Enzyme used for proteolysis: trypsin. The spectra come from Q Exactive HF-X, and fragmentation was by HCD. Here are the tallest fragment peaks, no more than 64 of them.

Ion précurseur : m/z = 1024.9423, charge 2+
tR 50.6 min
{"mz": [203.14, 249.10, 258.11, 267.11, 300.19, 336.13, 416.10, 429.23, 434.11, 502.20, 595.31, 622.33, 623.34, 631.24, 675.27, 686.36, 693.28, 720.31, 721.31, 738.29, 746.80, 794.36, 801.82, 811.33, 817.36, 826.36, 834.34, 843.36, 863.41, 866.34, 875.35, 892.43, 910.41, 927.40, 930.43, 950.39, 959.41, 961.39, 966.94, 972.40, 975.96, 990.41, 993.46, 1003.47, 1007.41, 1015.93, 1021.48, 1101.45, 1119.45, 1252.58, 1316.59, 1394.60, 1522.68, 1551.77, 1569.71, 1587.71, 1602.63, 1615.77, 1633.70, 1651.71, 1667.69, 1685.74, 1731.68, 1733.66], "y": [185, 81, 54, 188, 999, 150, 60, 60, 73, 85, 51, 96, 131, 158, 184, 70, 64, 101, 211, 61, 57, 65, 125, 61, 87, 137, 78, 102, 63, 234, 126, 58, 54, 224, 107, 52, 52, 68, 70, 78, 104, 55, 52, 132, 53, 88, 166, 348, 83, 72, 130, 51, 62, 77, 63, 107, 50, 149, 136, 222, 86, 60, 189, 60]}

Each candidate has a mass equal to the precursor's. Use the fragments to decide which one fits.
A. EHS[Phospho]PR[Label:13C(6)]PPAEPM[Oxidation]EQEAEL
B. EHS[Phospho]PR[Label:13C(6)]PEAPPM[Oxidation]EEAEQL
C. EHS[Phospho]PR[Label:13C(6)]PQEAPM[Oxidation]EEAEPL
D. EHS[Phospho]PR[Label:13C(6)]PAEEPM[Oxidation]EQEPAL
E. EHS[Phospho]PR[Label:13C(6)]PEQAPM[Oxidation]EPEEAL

Result: D, EHS[Phospho]PR[Label:13C(6)]PAEEPM[Oxidation]EQEPAL.

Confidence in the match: 99%
What each peak is: 203.14 y2 | 249.10 b2-H2O | 258.11 EQ internal | 267.11 b2 | 300.19 y3 | 336.13 b3-H3PO4 | 416.10 b3-H2O | 429.23 y4 | 434.11 b3 | 502.20 PM[Oxidation]EQ internal | 595.31 b5-H3PO4 | 631.24 PM[Oxidation]EQE internal | 675.27 b5-H2O | 686.36 PR[Label:13C(6)]PAEE internal | 693.28 b5 | 738.29 b12-NH3^2 | 746.80 b12^2 | 801.82 b13-H2O^2 | 826.36 b14-H3PO4^2 | 843.36 b7-H2O | 866.34 b14-H2O^2 | 875.35 b14^2 | 892.43 b8-H3PO4 | 910.41 b16-H3PO4^2 | 930.43 y8 | 950.39 b16-H2O^2 | 972.40 b8-H2O | 975.96 precursor-H3PO4^2 | 990.41 b8 | 1015.93 precursor-H2O^2 | 1021.48 b9-H3PO4 | 1101.45 b9-H2O | 1119.45 b9 | 1394.60 b12-H3PO4 | 1522.68 b13-H3PO4 | 1551.77 y14-CH4SO | 1602.63 b13-H2O | 1615.77 y14 | 1651.71 b14-H3PO4 | 1731.68 b14-H2O